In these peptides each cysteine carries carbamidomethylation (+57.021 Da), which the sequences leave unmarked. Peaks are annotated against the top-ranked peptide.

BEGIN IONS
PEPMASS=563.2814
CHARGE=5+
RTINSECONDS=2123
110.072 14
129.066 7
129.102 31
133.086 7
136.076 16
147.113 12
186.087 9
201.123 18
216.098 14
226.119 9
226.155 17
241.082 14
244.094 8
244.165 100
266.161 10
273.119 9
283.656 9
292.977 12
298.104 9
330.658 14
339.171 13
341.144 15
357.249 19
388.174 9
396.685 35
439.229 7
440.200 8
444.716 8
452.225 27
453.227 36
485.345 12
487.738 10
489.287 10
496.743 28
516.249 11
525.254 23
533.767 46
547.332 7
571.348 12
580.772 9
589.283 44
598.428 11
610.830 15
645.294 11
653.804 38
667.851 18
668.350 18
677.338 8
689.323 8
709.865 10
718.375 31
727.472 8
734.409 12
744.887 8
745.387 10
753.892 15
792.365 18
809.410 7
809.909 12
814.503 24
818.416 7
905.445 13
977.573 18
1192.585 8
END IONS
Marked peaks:
* 110.072 = imm. H
* 129.102 = y1-H2O
* 136.076 = imm. Y
* 147.113 = y1
* 186.087 = int(GQ)
* 201.123 = int(LS)
* 216.098 = int(TN)
* 226.119 = int(PQ)
* 226.155 = y2-H2O
* 244.094 = int(QD)
* 244.165 = y2
* 266.161 = b2
* 273.119 = int(SGQ)
* 330.658 = b6-NH3++
* 339.171 = b6++
* 341.144 = int(PQD)
* 357.249 = y3
* 388.174 = b7-NH3++
* 396.685 = b7++
* 444.716 = b8-NH3++
* 452.225 = b4
* 453.227 = b8++
* 485.345 = y4
* 487.738 = b9-H2O++
* 489.287 = y8++
* 496.743 = b9++
* 516.249 = b10-H2O++
* 525.254 = b10++
* 580.772 = b11-NH3++
* 589.283 = b11++
* 598.428 = y5
* 610.830 = y10++
* 645.294 = b12-NH3++
* 653.804 = b12++
* 667.851 = y11++
* 668.350 = y11++ isotope
* 677.338 = b6
* 689.323 = b13++
* 709.865 = y12-NH3++
* 718.375 = y12++
* 727.472 = y6
* 744.887 = y13-H2O++
* 745.387 = y13-NH3++
* 753.892 = y13++
* 792.365 = b7
* 809.410 = y14-H2O++
* 809.909 = y14-NH3++
* 814.503 = y7
* 818.416 = y14++
* 905.445 = b8
* 977.573 = y8
Possible peptides: {"HKGEPQDLSGQEATNNEYSEIKIPK": "high"}
PTMs: none
Calculated monoisotopic mass: 2811.3675 Da
Measured neutral mass: 2811.371 Da

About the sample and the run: Species: Homo sapiens. These are HCD spectra.